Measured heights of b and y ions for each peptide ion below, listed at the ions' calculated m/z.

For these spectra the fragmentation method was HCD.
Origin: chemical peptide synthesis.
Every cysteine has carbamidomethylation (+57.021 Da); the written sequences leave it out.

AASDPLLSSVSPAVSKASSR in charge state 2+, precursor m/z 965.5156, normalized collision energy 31
143.081 96 b2
175.119 72 y1
262.151 24 y2
345.140 169 b4
349.183 60 y3
420.220 108 y4
442.193 120 b5
548.315 60 y5
555.277 301 b6
631.839 24 y13^2+
635.347 241 y6
668.361 373 b7
688.381 48 y14^2+
734.416 60 y7
755.393 156 b8
793.449 770 y16^2+
842.425 72 b9
850.963 24 y17^2+
894.479 60 y18^2+
902.505 662 y9
941.494 60 b10
989.537 831 y10
1088.606 313 y11
1175.638 457 y12
1262.670 999 y13
1375.754 265 y14
1488.838 60 y15
1585.891 60 y16

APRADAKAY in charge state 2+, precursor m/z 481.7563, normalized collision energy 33
169.097 10 b2
182.081 579 y1
253.118 400 y2
325.198 50 b3
355.701 250 b7^2+
381.213 40 y3
391.219 999 b8^2+
396.235 20 b4
446.238 20 y8^2+
452.250 70 y4
511.262 859 b5
582.299 749 b6
710.394 849 b7
781.432 120 b8

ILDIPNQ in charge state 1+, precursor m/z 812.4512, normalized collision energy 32
147.076 40 y1
227.175 80 b2
261.119 150 y2
342.202 460 b3
358.172 999 y3
455.286 10 b4
471.256 40 y4

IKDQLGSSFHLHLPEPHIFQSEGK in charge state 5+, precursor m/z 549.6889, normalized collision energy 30
147.113 170 y1
204.134 210 y2
242.186 40 b2
420.209 50 y4
423.547 50 y11^3+
473.243 150 y8^2+
485.272 210 b4
521.769 999 y9^2+
548.267 80 y5
557.288 40 b10^2+
590.309 140 y15^3+
634.817 380 y11^2+
639.332 40 y16^3+
646.339 100 b17^3+
668.343 210 y17^3+
682.359 210 b12^2+
691.359 100 y12^2+
695.336 340 y6
697.353 280 y18^3+
716.360 709 y19^3+
738.902 40 b13^2+
754.055 120 y20^3+
759.889 150 y13^2+
808.420 250 y7
816.431 50 y14^2+
945.479 40 y8
958.494 30 y16^2+
1042.532 170 y9
1268.627 130 y11

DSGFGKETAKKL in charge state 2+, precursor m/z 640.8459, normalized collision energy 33
132.102 30 y1
203.066 140 b2
260.088 160 b3
260.197 969 y2
388.292 140 y3
407.156 70 b4
409.261 20 y7^2+
437.771 90 y8^2+
459.329 70 y4
464.178 90 b5
511.306 150 y9^2+
539.816 300 y10^2+
560.377 90 y5
575.299 999 b11^2+
583.332 500 y11^2+
592.273 70 b6
689.419 130 y6
721.315 210 b7
817.514 80 y7
822.363 140 b8
874.536 280 y8
893.400 230 b9
1021.495 330 b10
1078.625 60 y10

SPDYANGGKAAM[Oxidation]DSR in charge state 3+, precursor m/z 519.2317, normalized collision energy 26
185.092 226 b2
262.151 338 y2
300.119 177 b3
397.695 16 y7^2+
426.206 16 y8^2+
454.716 97 y9^2+
463.182 81 b4
481.222 32 b10^2+
511.738 242 y10^2+
524.213 32 y4
534.219 32 b5
547.256 467 y11^2+
595.250 64 y5
628.788 451 y12^2+
647.772 81 b13^2+
648.262 81 b6
666.288 113 y6
686.302 999 y13^2+
734.828 145 y14^2+

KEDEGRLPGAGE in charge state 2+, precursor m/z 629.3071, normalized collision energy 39
148.060 291 y1
205.082 327 y2
258.145 127 b2
276.119 73 y3
333.140 73 y4
358.172 55 b6^2+
373.172 127 b3
414.714 18 b7^2+
430.193 999 y5
491.751 73 b9^2+
527.270 73 b10^2+
543.277 164 y6
555.781 36 b11^2+
559.236 36 b5
699.378 36 y7
715.337 164 b6
756.400 563 y8
828.421 73 b7
885.442 636 y9
1000.469 909 y10
1053.532 36 b10
1110.554 18 b11
1129.512 781 y11

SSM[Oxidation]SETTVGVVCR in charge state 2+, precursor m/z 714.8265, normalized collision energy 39
175.071 90 b2
175.119 420 y1
322.107 160 b3
335.150 270 y2
409.139 30 b4
434.218 370 y3
533.286 110 y4
590.308 999 y5
689.376 480 y6
790.424 579 y7
891.472 839 y8
1020.514 330 y9
1107.546 569 y10

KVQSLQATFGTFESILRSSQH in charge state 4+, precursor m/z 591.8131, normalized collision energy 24
156.077 120 y1
342.706 144 b6^2+
356.229 60 b3
378.224 156 b7^2+
401.875 24 y10^3+
428.748 193 b8^2+
435.558 24 y11^3+
443.261 36 b4
464.254 24 y8^2+
502.282 24 b9^2+
503.588 156 y13^3+
528.775 84 y9^2+
530.793 24 b10^2+
537.271 96 y14^3+
556.345 169 b5
602.309 205 y10^2+
603.636 24 y16^3+
652.833 205 y11^2+
681.344 999 y12^2+
684.404 169 b6
754.878 698 y13^2+
805.402 241 y14^2+
840.921 229 y15^2+
856.489 144 b8
904.950 24 y16^2+

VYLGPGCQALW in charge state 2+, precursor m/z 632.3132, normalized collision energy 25
205.097 999 y1
263.139 330 b2
318.181 270 y2
376.223 90 b3
433.245 60 b4
517.277 30 y4
587.319 20 b6
747.349 70 b7
831.382 170 y7
875.408 130 b8
888.403 290 y8
946.445 579 b9
1001.487 40 y9
1059.529 699 b10

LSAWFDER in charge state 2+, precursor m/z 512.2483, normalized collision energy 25
175.119 40 y1
201.123 460 b2
272.160 70 b3
304.162 290 y2
376.672 100 y5^2+
412.190 130 y6^2+
419.188 170 y3
455.706 30 y7^2+
458.240 80 b4
566.257 819 y4
605.308 10 b5
720.335 20 b6
752.336 709 y5
823.373 999 y6
910.405 659 y7

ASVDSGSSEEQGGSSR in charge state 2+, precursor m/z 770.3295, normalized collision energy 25
159.076 244 b2
175.119 266 y1
258.145 67 b3
262.151 200 y2
349.183 67 y3
373.172 422 b4
406.204 89 y4
460.204 133 b5
463.226 777 y5
584.247 133 y12^2+
591.284 422 y6
641.761 355 y13^2+
691.289 555 b8
720.327 355 y7
849.370 444 y8
936.402 577 y9
949.375 89 b10
1023.434 577 y10
1077.433 67 b11
1080.455 999 y11
1167.487 755 y12
1282.514 710 y13

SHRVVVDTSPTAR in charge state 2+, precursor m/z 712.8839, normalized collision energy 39
175.119 519 y1
225.098 559 b2
246.156 80 y2
339.706 20 b6^2+
347.204 10 y3
381.199 260 b3
397.219 70 b7^2+
444.257 150 y4
447.743 50 b8^2+
473.254 40 y9^2+
480.268 60 b4
491.259 40 b9^2+
531.289 80 y5
579.336 90 b5
600.838 140 y11^2+
632.336 999 y6
669.368 60 y12^2+
678.405 90 b6
747.363 180 y7
793.432 749 b7
846.432 260 y8
894.479 80 b8
945.500 390 y9
981.511 200 b9
1044.568 410 y10
1179.612 30 b11
1250.649 40 b12